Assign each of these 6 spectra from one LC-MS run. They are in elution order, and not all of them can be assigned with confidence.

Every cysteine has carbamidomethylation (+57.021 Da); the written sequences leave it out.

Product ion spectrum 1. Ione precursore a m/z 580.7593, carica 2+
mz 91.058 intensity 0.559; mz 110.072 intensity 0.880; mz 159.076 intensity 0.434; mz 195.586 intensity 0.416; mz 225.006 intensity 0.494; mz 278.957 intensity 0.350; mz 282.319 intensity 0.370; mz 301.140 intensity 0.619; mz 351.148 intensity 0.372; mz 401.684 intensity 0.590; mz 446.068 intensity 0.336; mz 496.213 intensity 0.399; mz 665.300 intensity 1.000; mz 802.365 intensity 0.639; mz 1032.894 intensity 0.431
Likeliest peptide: DATAHMQSSGR, uncertain, 60%
Assigned peaks: 665.30 y6+, 110.07 H immonium, 802.37 y7+, 401.68 y7++, 159.08 a2+, 496.21 b5+

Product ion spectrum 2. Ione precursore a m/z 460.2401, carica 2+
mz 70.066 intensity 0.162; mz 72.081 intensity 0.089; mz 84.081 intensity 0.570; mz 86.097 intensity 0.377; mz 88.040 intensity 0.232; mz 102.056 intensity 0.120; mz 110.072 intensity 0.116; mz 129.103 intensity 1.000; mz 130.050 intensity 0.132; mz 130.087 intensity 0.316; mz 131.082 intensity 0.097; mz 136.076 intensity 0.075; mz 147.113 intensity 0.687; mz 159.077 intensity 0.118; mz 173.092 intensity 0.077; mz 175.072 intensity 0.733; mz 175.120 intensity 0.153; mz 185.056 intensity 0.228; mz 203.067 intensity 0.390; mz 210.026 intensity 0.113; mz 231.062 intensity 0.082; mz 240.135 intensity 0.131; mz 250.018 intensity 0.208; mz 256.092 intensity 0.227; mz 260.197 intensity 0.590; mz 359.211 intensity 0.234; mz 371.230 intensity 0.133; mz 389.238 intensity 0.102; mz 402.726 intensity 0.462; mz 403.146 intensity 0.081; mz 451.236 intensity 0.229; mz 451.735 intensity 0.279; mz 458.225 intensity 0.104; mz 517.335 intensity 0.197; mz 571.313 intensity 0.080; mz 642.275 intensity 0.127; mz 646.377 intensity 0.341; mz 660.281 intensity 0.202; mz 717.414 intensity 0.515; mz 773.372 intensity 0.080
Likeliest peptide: DSAEKELK, secure, 99%
Assigned peaks: 129.10 y1-H2O+, 175.07 a2+, 147.11 y1+, 260.20 y2+, 84.08 K-NH3 immonium, 717.41 y6+, 402.73 y7++, 203.07 b2+, 86.10 L/I immonium, 646.38 y5+, 130.09 y1-NH3+, 359.21 y6++, 88.04 a1+, 451.24 precursor-H2O++, 185.06 b2-H2O+, 256.09 b3-H2O+, 660.28 b6+, 517.34 y4+, 371.23 y3-H2O+, 642.28 b6-H2O+, 102.06 E immonium, 159.08 int. SA, 458.23 int. AEKE, 389.24 y3+, 131.08 int. SA-CO, 403.15 b4+, 773.37 b7+

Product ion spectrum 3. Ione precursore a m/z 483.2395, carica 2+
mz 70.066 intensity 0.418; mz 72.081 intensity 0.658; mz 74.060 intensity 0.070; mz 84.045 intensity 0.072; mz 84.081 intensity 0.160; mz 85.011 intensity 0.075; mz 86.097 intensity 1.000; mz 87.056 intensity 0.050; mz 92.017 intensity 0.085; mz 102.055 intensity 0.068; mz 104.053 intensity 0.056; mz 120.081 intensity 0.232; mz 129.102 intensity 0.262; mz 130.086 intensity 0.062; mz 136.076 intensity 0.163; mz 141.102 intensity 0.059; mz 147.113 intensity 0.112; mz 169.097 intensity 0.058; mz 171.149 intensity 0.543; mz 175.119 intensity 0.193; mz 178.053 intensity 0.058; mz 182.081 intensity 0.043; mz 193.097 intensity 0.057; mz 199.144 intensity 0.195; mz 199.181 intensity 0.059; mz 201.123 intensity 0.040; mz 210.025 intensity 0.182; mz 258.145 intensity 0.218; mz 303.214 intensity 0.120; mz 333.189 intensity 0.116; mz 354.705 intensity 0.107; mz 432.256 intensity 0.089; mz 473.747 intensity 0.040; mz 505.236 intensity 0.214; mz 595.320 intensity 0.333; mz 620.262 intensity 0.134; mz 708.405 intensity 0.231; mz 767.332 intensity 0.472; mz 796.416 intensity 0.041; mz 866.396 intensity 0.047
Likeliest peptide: VVFDGDTGR, secure, 99%
Assigned peaks: 72.08 V immonium, 171.15 a2+, 767.33 y7+, 120.08 F immonium, 505.24 y5+, 199.14 b2+, 175.12 y1+, 620.26 y6+, 333.19 y3+, 74.06 T immonium, 866.40 y8+

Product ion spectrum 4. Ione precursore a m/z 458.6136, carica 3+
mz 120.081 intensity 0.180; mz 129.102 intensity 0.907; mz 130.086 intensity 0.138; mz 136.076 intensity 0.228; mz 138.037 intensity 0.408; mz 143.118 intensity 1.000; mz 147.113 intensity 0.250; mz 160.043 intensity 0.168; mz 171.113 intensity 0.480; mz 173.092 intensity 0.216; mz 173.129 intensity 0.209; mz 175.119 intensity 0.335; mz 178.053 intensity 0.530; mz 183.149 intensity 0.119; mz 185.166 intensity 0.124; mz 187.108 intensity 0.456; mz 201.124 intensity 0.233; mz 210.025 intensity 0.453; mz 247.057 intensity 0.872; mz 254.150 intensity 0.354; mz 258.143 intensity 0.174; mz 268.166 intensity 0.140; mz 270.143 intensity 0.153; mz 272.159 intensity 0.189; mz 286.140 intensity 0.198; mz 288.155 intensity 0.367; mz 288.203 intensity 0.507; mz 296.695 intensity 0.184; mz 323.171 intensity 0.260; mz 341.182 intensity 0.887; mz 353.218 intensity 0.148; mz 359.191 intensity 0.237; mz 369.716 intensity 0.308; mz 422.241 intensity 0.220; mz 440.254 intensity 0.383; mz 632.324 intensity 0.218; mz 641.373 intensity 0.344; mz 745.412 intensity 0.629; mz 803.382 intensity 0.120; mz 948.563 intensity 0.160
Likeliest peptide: LPSKPLPPAQAVR, probable, 90%
Assigned peaks: 641.37 y6+, 175.12 y1+, 369.72 y7++, 948.56 y9+, 183.15 a2+

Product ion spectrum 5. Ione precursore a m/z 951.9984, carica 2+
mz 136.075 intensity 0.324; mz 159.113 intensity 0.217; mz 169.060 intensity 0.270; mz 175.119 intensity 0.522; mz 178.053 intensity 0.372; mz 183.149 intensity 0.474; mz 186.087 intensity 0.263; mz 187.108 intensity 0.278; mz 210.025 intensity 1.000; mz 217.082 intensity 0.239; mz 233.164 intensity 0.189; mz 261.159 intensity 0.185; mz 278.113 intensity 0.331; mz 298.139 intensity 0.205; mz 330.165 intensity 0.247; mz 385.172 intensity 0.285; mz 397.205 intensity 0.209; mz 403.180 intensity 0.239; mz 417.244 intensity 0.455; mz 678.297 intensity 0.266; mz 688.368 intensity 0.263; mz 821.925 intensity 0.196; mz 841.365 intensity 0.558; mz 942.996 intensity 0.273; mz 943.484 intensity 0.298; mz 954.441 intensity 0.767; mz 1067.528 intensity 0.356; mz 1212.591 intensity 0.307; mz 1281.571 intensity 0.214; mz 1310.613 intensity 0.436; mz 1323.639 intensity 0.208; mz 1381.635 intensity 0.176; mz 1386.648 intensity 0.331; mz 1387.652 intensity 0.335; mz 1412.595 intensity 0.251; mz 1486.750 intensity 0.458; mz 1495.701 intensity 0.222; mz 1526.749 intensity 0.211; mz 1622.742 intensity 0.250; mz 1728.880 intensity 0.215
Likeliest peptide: IFVGGLSPEVTDRDLER, probable, 90%
Assigned peaks: 175.12 y1+, 1486.75 b14+, 417.24 b4+, 1212.59 y10-NH3+, 943.48 precursor-NH3++, 943.00 precursor-H2O++, 688.37 y5+, 330.17 int. EVT, 1728.88 b16+, 1526.75 y14-NH3+, 821.93 y15++, 233.16 a2+, 261.16 b2+

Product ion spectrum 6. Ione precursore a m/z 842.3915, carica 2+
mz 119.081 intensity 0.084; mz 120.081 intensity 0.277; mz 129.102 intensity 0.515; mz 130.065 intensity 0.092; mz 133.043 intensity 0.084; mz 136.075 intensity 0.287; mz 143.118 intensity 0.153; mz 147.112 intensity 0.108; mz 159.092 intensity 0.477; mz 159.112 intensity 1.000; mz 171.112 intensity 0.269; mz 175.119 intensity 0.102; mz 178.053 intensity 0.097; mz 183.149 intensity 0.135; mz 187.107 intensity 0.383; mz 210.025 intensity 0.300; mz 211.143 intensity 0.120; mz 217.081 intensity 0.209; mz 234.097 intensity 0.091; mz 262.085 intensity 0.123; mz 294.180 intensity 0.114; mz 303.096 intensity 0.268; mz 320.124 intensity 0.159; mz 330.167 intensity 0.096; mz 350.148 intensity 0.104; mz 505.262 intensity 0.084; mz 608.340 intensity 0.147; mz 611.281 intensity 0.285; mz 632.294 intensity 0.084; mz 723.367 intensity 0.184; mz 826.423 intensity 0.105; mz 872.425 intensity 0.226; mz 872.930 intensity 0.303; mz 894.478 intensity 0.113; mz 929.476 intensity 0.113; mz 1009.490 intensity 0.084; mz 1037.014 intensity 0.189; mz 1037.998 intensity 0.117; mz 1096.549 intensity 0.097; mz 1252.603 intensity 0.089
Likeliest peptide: VATCGWDGLIKYWD, probable, 90%
Assigned peaks: 159.09 W immonium, 136.08 Y immonium, 611.28 y4+, 171.11 b2+, 320.12 y2+, 143.12 a2+, 894.48 y7+, 1252.60 y10+, 505.26 y8++, 1009.49 y8+, 133.04 C(cam) immonium

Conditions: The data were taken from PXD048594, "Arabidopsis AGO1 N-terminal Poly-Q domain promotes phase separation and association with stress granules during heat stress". The biological material was derived from Arabidopsis thaliana. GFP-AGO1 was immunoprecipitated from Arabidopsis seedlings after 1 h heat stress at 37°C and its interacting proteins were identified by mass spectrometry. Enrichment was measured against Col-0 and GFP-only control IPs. The protease used was trypsin. Note that the instrument was Q Exactive Plus.